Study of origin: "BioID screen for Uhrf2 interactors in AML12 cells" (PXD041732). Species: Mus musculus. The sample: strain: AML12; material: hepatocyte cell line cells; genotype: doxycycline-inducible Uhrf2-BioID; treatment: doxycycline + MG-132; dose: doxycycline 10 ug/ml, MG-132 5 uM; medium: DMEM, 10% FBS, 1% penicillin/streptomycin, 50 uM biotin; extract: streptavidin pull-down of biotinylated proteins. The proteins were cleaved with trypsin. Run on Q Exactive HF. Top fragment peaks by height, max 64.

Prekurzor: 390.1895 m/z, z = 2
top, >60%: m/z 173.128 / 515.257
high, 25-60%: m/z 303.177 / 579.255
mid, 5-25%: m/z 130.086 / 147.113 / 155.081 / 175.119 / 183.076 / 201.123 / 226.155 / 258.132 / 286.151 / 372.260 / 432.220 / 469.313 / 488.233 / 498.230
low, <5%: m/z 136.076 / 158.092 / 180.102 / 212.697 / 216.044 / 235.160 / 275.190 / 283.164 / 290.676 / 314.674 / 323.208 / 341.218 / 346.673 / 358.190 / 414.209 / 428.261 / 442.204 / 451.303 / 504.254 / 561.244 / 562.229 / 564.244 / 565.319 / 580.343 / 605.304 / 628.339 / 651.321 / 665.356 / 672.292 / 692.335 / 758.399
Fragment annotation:
175.119  y1
303.177  y3
432.220  y4
579.255  y5
692.335  y6
346.673  y6²⁺
201.123  b2
158.092  y1-NH3
286.151  y3-NH3
414.209  y4-H2O
515.257  y5-CH4SO
561.244  y5-H2O
562.229  y5-NH3
628.339  y6-CH4SO
314.674  y6-CH4SO²⁺
173.128  a2
358.190  prec-CH4SO²⁺
Possible peptides:
1. SLM[Oxidation]EAGR | 40%
2. SLM[Oxidation]AEGR | 35%
Two adjacent residues could be the other way round.
Observed mass: 778.364 Da